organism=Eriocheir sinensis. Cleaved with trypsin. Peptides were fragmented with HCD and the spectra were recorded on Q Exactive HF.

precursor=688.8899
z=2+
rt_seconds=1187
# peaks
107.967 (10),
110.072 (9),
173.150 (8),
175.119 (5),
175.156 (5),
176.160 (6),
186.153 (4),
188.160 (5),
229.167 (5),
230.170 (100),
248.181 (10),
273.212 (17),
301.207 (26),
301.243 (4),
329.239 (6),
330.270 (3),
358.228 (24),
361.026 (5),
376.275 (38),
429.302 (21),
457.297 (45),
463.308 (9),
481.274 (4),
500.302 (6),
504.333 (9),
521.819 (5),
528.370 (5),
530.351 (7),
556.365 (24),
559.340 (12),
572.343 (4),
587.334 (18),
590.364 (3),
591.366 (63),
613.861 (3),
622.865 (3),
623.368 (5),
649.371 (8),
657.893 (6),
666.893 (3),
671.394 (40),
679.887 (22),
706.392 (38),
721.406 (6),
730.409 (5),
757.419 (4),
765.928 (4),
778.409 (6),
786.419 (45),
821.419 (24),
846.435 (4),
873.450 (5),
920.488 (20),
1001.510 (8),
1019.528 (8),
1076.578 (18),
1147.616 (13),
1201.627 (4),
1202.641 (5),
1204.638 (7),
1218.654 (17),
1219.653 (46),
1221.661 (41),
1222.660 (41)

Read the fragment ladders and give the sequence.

For the precursor at m/z 688.8899 in charge state 2+, the neutral mass is 1375.765 Da.

The y series is read from the C-terminus and starts from water plus a proton (19.018):
y1 376.275: +357.257 = K(+229.16)
y2 504.333: +128.058 = Q
y3 591.366: +87.033 = S
y4 706.392: +115.026 = D
y5 821.419: +115.027 = D
y6 920.488: +99.069 = V
y(n) 1076.578: +156.090 = a gap that may be R, or G + V (this step gives no order)
What is left from the last y ion to MH+: 300.19 = A with the terminal +229.16

b ladder as read from the N-terminus, with a proton (1.007) as the base:
b1 301.207: +300.200 = A with the terminal +229.16
b2 358.228: +57.021 = G
b3 457.297: +99.069 = V
b4 556.365: +99.068 = V
b5 671.394: +115.029 = D
b6 786.419: +115.025 = D
b7 873.450: +87.031 = S
b8 1001.510: +128.060 = Q
From the final b ion to the whole peptide (MH+ minus water): 357.25 = K(+229.16)

Assigned peptide [TMT6plex]-AGVVDDSQK[TMT6plex], theoretical mass 1375.771 Da.

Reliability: confident
Peaks accounted for:
y1	376.275
y2	504.333
y3	591.366
y4	706.392
y5	821.419
y6	920.488
y8	1076.578
b1	301.207
b2	358.228
b3	457.297
b4	556.365
b5	671.394
b6	786.419
b7	873.450
b8	1001.510
a1	273.212
a3	429.302
a4	528.370
p-H2O^2	679.887
cleaved tag	230.170